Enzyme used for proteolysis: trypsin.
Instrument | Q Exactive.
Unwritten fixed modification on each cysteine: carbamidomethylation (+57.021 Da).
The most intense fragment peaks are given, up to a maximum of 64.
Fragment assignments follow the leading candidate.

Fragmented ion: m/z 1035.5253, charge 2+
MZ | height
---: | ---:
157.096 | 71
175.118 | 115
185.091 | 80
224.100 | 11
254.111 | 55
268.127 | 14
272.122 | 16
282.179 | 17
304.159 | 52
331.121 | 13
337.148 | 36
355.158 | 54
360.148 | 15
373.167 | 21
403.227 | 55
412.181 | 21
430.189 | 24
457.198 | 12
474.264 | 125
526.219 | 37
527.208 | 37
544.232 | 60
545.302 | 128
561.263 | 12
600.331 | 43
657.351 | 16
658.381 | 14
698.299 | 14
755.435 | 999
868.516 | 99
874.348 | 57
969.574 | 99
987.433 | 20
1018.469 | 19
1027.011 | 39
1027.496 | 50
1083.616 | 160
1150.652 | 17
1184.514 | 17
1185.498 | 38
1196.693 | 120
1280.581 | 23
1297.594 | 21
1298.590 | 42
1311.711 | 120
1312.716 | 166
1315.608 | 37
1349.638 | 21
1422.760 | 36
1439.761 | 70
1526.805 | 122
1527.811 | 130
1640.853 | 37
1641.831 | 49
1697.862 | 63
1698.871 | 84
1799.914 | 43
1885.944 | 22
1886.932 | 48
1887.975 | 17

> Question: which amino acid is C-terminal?
It is arginine (R).

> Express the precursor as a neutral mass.
M = (m/z − 1.00728) × 2 = 2069.036 Da.

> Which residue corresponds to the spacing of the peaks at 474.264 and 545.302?
With a residue mass of 71.037, alanine (A) matches the gap of 71.038.

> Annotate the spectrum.
a2	157.096
y1	175.118
b2	185.091
b3-18	254.111
b3	272.122
internal-PIA	282.179
y2	304.159
internal-SQD	331.121
b4-18	355.158
internal-STGN	360.148
b4	373.167
y3	403.227
b5-18	412.181
b5	430.189
internal-PSTGN	457.198
y4	474.264
b6-18	526.219
b6-17	527.208
b6	544.232
y5	545.302
y6	658.381
y7	755.435
y8	868.516
b9	874.348
y9	969.574
b10	987.433
prec-17^2	1027.011
y10	1083.616
b12-18	1184.514
b12-17	1185.498
y11	1196.693
b13-18	1297.594
b13-17	1298.590
y12	1311.711
y12 iso1	1312.716
b13	1315.608
y13-17	1422.760
y13	1439.761
y14	1526.805
y14 iso1	1527.811
y15	1640.853
y16	1697.862
y16 iso1	1698.871
y18	1885.944

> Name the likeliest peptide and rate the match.
1) SPSTGNSQDLNTIPIAAVER | 99%

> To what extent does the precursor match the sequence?
m/z calculated: 1035.5267. Resulting error: -1.4 ppm.

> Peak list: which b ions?
b2, b3, b4, b5, b6, b9, b10 and b13.

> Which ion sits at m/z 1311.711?
m/z: 1311.711 | Ion: y12 | Description: the last 12 residues (DLNTIPIAAVER), charge 1+

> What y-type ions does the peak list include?
y1, y2, y3, y4, y5, y6, y7, y8, y9, y10, y11, y12, y13, y14, y15, y16 and y18.